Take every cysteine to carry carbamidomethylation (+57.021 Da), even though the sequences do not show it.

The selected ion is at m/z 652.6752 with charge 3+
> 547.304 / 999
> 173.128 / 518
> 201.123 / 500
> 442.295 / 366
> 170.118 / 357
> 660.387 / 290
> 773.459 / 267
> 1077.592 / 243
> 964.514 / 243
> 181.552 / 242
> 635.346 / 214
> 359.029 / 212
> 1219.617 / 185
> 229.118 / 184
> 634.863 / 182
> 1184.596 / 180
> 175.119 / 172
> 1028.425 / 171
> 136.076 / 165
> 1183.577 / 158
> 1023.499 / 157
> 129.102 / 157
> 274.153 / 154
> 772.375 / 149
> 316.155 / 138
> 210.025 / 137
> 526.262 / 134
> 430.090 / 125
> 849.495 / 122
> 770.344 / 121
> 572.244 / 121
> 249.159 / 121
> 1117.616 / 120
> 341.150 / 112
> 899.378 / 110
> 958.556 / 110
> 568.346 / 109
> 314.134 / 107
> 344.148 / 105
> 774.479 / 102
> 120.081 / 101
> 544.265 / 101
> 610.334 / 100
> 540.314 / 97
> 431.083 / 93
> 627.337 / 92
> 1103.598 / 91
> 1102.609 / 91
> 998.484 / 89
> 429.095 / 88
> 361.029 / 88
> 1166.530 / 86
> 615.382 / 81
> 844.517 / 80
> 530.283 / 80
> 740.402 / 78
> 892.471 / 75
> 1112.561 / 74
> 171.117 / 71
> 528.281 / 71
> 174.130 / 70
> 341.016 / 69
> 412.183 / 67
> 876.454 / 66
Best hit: TVLDDLDPENALLPAGFR
P(correct): 99%
Error: +1.9 ppm
Backbone bonds with an ion: 9 of 17
Source protein: Tropomodulin-3 (TMOD3, Q9NYL9)
Protein positions: 34-51
Species: Homo sapiens
Observed mass: 1955.004 Da
Order not fixed by the main ion series: T1-V2, L3-D5, L6-D7, P8-E9, P14-F17
Annotation:
> 547.304 / 999 y5
> 173.128 / 518 a2
> 201.123 / 500 b2
> 442.295 / 366 unknown
> 170.118 / 357 unknown
> 660.387 / 290 y6
> 773.459 / 267 y7
> 1077.592 / 243 unknown
> 964.514 / 243 unknown
> 181.552 / 242 unknown
> 635.346 / 214 unknown
> 359.029 / 212 unknown
> 1219.617 / 185 unknown
> 229.118 / 184 unknown
> 634.863 / 182 unknown
> 1184.596 / 180 unknown
> 175.119 / 172 y1
> 1028.425 / 171 unknown
> 136.076 / 165 unknown
> 1183.577 / 158 b11
> 1023.499 / 157 unknown
> 129.102 / 157 unknown
> 274.153 / 154 y5^2+
> 772.375 / 149 b7
> 316.155 / 138 unknown
> 210.025 / 137 unknown
> 526.262 / 134 b5-H2O
> 430.090 / 125 unknown
> 849.495 / 122 unknown
> 770.344 / 121 unknown
> 572.244 / 121 unknown
> 249.159 / 121 unknown
> 1117.616 / 120 unknown
> 341.150 / 112 internal PEN
> 899.378 / 110 unknown
> 958.556 / 110 y9
> 568.346 / 109 unknown
> 314.134 / 107 unknown
> 344.148 / 105 internal LDD
> 774.479 / 102 unknown
> 120.081 / 101 immonium F
> 544.265 / 101 b5
> 610.334 / 100 unknown
> 540.314 / 97 unknown
> 431.083 / 93 unknown
> 627.337 / 92 unknown
> 1103.598 / 91 unknown
> 1102.609 / 91 unknown
> 998.484 / 89 b9
> 429.095 / 88 unknown
> 361.029 / 88 unknown
> 1166.530 / 86 b11-NH3
> 615.382 / 81 unknown
> 844.517 / 80 y8
> 530.283 / 80 y5-NH3
> 740.402 / 78 unknown
> 892.471 / 75 unknown
> 1112.561 / 74 unknown
> 171.117 / 71 unknown
> 528.281 / 71 unknown
> 174.130 / 70 a2 iso1
> 341.016 / 69 unknown
> 412.183 / 67 internal PENA
> 876.454 / 66 unknown

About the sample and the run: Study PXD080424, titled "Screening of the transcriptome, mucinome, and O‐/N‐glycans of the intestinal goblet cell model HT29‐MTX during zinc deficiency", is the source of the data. Origin (species): Homo sapiens. enzyme=trypsin. These are HCD spectra acquired on Orbitrap Eclipse.